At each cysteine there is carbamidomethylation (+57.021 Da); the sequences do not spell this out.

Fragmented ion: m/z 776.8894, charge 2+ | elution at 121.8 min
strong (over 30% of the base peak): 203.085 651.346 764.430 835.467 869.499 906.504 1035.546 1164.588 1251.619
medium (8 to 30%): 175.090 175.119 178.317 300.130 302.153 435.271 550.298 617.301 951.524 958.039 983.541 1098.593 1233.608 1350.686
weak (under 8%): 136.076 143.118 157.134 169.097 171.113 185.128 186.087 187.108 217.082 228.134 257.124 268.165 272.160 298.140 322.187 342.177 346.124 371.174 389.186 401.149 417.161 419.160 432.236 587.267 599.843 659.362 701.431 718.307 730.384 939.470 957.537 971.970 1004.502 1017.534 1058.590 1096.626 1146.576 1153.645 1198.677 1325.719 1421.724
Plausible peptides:
1. MAVSEEAALTDIFR (0.99)
Elemental formula: C67H109N17O23S
Theoretical neutral mass: 1551.7603 Da
Matched intensity: 72%
Observed mass: 1551.764 Da
Residues whose order the peaks leave open: none
Assignments: 143.118 -> AV-CO internal; 157.134 -> AL-CO internal; 169.097 -> VS-H2O internal; 171.113 -> AV internal; 175.090 -> a2; 175.119 -> y1; 185.128 -> AL internal; 187.108 -> VS internal; 203.085 -> b2; 217.082 -> SE internal; 302.153 -> b3; 322.187 -> y2; 346.124 -> SEE internal; 371.174 -> b4-H2O; 389.186 -> b4; 417.161 -> SEEA internal; 435.271 -> y3; 550.298 -> y4; 651.346 -> y5; 718.307 -> b7; 764.430 -> y6; 835.467 -> y7; 906.504 -> y8; 1017.534 -> y9-H2O; 1035.546 -> y9; 1146.576 -> y10-H2O; 1164.588 -> y10; 1233.608 -> y11-H2O; 1251.619 -> y11; 1350.686 -> y12; 1421.724 -> y13

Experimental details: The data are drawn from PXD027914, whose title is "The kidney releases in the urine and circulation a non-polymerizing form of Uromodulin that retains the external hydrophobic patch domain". Experimental condition: organism: Homo sapiens; method: Orbitrap Fusion Lumos, trypsin digest, EThcD. Digestion was done with trypsin. Precursor fragmentation: HCD.